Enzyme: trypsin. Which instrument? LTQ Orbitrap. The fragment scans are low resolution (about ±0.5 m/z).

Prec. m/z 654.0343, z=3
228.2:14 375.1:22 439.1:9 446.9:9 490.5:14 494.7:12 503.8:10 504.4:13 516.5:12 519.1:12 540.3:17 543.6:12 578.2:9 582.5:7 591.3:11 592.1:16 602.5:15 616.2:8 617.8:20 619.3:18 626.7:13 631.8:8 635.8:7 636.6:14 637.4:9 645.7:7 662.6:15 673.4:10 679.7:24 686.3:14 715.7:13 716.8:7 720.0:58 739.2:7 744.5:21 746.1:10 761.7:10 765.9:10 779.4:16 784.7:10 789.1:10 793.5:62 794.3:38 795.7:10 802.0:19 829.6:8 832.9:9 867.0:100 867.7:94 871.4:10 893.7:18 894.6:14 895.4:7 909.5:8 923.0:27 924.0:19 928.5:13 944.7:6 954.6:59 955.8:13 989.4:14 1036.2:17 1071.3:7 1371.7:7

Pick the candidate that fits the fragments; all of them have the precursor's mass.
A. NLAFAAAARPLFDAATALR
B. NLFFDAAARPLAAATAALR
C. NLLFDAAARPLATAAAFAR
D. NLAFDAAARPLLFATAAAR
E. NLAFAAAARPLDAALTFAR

B, peptide NLFFDAAARPLAAATAALR.

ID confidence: 0.99
Peak annotations: y17 2+ at 867.0 | y16 2+ at 793.5 | y10 at 954.6 | y15 2+ at 720.0 | b3 at 375.1 | y8 at 744.5 | b18 2+ at 893.7 | b5-H2O at 619.3 | b7 at 779.4 | y14 2+ at 662.6 | y6 at 602.5 | b2 at 228.2 | b14 2+ at 715.7 | y12 2+ at 591.3 | b15 2+ at 765.9 | y7 at 673.4 | y16-H2O 2+ at 784.7 | b9 2+ at 503.8 | y18 3+ at 616.2 | y12-H2O 2+ at 582.5